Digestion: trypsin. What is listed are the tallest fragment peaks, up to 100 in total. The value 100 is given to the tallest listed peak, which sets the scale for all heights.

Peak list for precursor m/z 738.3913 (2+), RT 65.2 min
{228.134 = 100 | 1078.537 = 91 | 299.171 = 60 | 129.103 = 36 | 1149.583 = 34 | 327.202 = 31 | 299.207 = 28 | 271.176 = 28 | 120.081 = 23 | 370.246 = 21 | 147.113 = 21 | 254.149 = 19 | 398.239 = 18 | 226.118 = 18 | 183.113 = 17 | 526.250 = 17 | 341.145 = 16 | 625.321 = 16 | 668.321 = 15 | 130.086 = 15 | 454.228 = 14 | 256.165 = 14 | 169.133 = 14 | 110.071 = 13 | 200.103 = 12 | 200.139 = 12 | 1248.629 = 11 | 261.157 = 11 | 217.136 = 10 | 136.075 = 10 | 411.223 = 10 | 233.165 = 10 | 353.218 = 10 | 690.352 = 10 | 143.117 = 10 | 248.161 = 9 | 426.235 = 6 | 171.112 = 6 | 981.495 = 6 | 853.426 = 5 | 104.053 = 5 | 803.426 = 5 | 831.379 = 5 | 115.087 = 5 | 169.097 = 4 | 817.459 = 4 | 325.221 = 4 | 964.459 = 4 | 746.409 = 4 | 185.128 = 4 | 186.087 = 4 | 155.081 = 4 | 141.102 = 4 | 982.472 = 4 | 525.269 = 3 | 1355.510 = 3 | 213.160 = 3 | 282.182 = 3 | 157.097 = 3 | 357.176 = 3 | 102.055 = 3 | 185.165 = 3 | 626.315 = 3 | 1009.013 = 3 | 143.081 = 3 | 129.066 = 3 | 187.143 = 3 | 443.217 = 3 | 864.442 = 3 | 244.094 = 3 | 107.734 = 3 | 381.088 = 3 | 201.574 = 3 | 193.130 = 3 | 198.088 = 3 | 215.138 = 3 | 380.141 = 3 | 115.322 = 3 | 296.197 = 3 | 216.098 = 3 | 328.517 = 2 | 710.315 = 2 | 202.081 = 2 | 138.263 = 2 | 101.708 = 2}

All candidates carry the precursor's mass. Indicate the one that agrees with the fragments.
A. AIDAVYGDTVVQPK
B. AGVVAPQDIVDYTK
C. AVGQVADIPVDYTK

Best fit: B

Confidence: 99%
Ions assigned: b3 = 228.134, y9 = 1078.537, y1-H2O = 129.103, y10 = 1149.583, b4 = 327.202, a4 = 299.207, a5 = 370.246, y1 = 147.113, b5 = 398.239, PQ internal = 226.118, y4 = 526.250, PQD internal = 341.145, y5 = 625.321, PQDIVD internal = 668.321, y1-NH3 = 130.086, PQDI internal = 454.228, GVV internal = 256.165, a3 = 200.139, y11 = 1248.629, imm Y = 136.075, y3 = 411.223, VA-CO internal = 143.117, y2 = 248.161, VA internal = 171.112, y8 = 981.495, y7 = 853.426, AP internal = 169.097, y8-NH3 = 964.459, AP-CO internal = 141.102, IV internal = 213.160, GV internal = 157.097, QDI internal = 357.176, IV-CO internal = 185.165, y5 M+1 = 626.315, b2 = 129.066, DIVD internal = 443.217, QD internal = 244.094, DYT internal = 380.141, QD-CO internal = 216.098